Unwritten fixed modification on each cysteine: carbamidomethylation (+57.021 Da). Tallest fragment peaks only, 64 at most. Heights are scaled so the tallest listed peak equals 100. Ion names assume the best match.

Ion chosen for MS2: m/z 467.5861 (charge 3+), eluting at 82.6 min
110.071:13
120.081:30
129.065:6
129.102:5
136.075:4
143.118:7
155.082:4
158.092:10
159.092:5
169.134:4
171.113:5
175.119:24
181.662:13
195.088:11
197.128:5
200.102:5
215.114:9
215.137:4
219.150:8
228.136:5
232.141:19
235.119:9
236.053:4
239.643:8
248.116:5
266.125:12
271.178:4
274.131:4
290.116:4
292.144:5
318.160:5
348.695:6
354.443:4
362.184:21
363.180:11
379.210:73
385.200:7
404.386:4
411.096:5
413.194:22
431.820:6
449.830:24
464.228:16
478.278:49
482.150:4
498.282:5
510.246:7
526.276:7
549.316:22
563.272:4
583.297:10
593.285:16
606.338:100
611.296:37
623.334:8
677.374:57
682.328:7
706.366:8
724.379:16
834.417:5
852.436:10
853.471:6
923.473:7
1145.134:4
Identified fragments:
m/z 175.119: y(1)
m/z 232.141: y(2)
m/z 379.210: y(3)
m/z 478.278: y(4)
m/z 239.643: y(4)²⁺
m/z 549.316: y(5)
m/z 606.338: y(6)
m/z 677.374: y(7)
m/z 464.228: b(5)
m/z 611.296: b(6)
m/z 724.379: b(7)
m/z 852.436: b(9)
m/z 923.473: b(10)
m/z 158.092: y(1)-NH3
m/z 215.114: y(2)-NH3
m/z 362.184: y(3)-NH3
m/z 318.160: b(3)-H2O
m/z 593.285: b(6)-H2O
m/z 706.366: b(7)-H2O
m/z 171.113: a(2)
m/z 583.297: a(6)
m/z 129.065: int. GA
m/z 195.088: int. HG
m/z 200.102: int. AGA
m/z 228.136: int. GAV
m/z 235.119: int. PH
m/z 266.125: int. HGA
m/z 363.180: int. PHGA
m/z 413.194: int. HGAF
m/z 510.246: int. PHGAF
m/z 623.334: int. PHGAFI
m/z 110.071: immonium H
m/z 120.081: immonium F
Best match: TPHGAFIAGAVFGR
How sure: 0.99
Modified residues: none; Elemental formula: C65H97N19O16; Share of listed intensity explained: 78%; Source protein: Possible oxidoreductase (Rv0139, P96816); Precursor neutral mass: 1399.736 Da

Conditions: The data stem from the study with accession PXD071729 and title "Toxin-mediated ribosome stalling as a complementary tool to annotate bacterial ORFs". Species sampled: Mycobacterium tuberculosis H37Rv. The proteins underwent trypsin digestion. The peptides were measured on Orbitrap Eclipse.